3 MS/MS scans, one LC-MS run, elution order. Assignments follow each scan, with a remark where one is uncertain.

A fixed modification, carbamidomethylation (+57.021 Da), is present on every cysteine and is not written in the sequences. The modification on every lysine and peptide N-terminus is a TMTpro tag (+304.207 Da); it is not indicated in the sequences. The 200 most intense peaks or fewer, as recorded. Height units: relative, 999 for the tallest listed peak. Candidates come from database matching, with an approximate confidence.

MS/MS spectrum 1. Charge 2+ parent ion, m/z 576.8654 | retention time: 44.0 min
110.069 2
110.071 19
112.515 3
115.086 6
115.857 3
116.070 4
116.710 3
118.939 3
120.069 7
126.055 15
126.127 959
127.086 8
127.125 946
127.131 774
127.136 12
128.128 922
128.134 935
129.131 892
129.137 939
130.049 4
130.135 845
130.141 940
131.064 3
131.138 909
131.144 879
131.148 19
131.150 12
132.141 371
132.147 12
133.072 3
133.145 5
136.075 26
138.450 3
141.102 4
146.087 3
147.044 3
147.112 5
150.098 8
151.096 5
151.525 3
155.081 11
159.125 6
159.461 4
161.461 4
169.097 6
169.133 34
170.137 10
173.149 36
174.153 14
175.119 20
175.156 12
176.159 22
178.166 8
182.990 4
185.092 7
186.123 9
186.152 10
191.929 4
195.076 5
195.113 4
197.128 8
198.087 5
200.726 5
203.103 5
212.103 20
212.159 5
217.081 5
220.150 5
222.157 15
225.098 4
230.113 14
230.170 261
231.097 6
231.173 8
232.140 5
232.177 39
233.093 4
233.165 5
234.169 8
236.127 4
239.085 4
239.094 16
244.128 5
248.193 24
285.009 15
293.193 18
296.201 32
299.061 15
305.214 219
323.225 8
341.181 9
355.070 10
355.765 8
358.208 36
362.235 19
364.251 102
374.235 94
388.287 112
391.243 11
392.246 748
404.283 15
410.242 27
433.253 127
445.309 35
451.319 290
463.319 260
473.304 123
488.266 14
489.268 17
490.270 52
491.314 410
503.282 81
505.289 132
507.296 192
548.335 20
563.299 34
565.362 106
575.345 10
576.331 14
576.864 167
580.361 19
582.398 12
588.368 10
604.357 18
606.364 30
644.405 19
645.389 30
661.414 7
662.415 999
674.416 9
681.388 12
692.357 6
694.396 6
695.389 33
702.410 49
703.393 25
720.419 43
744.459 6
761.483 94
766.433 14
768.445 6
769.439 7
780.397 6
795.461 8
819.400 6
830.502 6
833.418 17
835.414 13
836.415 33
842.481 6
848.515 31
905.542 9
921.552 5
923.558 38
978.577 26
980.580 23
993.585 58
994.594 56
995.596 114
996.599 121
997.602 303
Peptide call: not identified

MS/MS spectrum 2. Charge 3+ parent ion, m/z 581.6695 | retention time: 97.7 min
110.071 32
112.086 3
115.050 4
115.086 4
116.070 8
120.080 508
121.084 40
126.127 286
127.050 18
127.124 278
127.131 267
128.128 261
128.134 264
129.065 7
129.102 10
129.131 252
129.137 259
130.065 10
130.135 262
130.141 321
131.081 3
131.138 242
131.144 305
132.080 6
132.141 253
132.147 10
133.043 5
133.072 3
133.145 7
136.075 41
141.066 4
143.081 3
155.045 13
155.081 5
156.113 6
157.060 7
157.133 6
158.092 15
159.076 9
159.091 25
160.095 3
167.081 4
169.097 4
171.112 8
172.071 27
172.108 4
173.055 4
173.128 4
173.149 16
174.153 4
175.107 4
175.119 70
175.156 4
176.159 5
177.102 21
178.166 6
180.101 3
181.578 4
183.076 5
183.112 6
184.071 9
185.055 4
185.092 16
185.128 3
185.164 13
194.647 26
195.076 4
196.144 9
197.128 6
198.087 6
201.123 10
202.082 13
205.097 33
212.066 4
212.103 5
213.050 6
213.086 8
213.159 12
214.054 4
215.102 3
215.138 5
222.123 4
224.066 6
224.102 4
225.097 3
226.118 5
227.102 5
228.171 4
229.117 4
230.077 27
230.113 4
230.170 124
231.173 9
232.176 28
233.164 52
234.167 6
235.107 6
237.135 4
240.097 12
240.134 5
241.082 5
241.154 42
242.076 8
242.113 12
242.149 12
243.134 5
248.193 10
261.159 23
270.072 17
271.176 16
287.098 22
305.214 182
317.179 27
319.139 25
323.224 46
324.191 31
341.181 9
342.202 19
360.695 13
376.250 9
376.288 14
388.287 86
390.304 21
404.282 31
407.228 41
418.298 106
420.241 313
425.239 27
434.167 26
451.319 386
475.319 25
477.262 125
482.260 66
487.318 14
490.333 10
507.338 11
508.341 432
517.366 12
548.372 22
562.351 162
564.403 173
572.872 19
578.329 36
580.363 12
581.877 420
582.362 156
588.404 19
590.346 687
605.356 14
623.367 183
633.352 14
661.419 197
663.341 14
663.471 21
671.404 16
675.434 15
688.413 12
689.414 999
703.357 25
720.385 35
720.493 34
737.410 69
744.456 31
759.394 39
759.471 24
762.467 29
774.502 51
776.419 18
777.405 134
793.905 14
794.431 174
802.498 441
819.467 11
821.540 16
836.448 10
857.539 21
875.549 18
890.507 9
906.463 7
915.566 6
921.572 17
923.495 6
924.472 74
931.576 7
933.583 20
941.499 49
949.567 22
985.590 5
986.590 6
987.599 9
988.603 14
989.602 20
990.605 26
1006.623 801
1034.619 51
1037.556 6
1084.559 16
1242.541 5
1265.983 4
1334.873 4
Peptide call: no peptide assigned

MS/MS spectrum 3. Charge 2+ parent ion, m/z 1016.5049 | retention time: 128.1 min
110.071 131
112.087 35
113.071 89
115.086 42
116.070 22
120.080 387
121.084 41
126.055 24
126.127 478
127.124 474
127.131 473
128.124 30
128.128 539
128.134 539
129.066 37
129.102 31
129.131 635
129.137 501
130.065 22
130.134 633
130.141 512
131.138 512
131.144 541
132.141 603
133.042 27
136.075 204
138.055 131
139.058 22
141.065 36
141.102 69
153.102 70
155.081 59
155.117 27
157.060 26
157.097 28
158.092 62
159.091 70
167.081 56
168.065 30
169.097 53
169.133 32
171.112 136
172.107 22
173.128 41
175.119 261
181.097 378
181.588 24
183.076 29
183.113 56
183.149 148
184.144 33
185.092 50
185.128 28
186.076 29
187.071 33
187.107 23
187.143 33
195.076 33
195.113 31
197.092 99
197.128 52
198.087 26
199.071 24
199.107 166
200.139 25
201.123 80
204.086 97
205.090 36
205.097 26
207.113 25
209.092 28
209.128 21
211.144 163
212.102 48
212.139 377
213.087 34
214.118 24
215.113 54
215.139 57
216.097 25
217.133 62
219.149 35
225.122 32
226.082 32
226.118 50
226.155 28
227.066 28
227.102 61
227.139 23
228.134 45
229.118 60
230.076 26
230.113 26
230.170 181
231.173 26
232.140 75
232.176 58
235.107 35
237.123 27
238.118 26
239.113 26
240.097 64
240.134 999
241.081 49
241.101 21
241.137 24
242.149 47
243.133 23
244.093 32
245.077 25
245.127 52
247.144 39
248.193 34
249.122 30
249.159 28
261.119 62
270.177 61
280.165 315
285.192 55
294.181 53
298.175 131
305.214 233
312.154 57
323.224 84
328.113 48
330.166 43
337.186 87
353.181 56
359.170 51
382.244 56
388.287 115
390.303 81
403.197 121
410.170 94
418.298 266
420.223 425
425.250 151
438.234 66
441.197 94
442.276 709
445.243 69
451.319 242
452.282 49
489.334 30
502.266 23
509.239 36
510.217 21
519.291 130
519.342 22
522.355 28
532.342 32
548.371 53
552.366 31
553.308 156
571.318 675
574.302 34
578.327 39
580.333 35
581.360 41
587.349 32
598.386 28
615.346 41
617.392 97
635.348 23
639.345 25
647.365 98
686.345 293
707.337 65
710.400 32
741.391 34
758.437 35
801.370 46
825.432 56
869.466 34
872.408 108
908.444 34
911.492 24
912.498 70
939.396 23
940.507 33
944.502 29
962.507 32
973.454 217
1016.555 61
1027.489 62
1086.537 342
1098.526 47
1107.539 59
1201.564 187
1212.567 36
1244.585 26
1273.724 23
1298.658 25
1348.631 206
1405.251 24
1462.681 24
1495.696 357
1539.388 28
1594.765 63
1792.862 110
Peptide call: no reliable match

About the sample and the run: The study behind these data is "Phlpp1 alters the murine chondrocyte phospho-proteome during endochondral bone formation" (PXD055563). The sample was prepared from Mus musculus. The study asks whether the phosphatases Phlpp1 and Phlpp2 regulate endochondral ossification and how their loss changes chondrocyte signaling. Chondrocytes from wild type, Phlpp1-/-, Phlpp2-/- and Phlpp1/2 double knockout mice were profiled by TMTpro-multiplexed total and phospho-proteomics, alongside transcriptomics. Sample details: material: chondrocytes; extract: total protein (unenriched); fraction: 09. The sample was digested using trypsin. MS/MS acquired on Orbitrap Fusion Lumos.